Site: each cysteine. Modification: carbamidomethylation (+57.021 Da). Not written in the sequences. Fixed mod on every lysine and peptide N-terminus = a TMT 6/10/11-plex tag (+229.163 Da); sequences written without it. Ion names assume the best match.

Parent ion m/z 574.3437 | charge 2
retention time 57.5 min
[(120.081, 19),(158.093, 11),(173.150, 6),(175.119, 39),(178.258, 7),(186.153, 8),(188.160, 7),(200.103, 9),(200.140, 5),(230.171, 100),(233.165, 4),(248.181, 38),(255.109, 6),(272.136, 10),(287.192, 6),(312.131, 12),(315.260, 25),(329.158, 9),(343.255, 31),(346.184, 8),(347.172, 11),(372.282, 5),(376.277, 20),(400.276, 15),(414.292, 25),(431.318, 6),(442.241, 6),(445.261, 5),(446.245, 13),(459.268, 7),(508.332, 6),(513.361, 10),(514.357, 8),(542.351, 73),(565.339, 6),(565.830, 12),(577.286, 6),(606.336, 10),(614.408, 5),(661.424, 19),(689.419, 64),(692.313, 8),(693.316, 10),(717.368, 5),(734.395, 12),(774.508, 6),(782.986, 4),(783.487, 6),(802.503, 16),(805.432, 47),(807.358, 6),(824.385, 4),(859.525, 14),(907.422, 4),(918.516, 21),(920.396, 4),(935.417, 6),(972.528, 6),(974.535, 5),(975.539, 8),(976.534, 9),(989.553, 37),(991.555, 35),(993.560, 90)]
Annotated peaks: y1 175.119; y3 346.184; y4 459.268; y5 606.336; y6 734.395; y7 805.432; b1 343.255; b2 414.292; b3 542.351; b4 689.419; b5 802.503; b6 859.525; y1-NH3 158.093; y2-NH3 272.136; y3-NH3 329.158; y4-NH3 442.241; y6-NH3 717.368; a1 315.260; a3 514.357; a4 661.424; a5 774.508; p-H2O(2+) 565.339; p-NH3(2+) 565.830; internal AQ 200.103; internal AQF 347.172; F immonium 120.081; cleaved tag 230.171
What it could be:
  LAQFIGNR (0.99)
Calculated mass: 1146.6712 Da | Error: +1.4 ppm | Share of listed intensity explained: 57% | Protein: Nucleolar protein 56 (Nop56, G3H451) | Position in protein: 213-220 | Stretches of unproven order: none

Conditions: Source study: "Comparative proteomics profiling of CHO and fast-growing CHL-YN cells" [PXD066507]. The sample originates from Cricetulus griseus. Sample details: tmt channels: CHO-K1-IgG cells, CHL-YN-IgG cells, lung tissue (triplicates); fraction: 24. Proteins were digested with trypsin. The instrument in this experiment was Orbitrap Fusion Lumos; ions were fragmented by HCD.